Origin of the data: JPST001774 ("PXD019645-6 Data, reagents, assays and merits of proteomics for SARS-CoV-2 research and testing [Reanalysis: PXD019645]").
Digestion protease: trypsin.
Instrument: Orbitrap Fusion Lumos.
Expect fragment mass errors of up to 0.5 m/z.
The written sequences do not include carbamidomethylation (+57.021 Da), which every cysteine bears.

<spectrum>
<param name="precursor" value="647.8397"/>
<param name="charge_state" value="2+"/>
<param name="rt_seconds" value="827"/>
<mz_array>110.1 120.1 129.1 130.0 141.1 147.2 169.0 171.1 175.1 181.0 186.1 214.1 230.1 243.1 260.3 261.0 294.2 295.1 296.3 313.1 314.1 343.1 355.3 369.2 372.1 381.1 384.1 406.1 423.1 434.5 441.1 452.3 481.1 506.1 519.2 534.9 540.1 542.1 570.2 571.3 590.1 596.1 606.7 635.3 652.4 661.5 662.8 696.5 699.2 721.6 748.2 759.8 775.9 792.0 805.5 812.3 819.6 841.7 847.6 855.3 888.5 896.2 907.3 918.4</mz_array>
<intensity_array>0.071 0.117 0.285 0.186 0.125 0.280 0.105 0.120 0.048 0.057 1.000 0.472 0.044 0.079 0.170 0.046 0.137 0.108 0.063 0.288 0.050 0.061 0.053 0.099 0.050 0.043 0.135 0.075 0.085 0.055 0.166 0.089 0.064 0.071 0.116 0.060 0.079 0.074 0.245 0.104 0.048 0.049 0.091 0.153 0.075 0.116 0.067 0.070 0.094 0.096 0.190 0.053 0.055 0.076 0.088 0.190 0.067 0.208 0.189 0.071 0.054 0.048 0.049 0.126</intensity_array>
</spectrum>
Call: NVVAVLEEFM[Oxidation]K - 99%
Mods: oxidation on M10; Error: +0.8 ppm; Order not shown by the fragments: N1-V2
Peak assignments:
  147.2 y1
  294.2 y2
  441.1 y3
  570.2 y4
  699.2 y5
  812.3 y6
  214.1 b2
  313.1 b3
  384.1 b4
  129.1 y1-H2O
  423.1 y3-H2O
  186.1 a2
  120.1 imm F
  571.3 y4 13C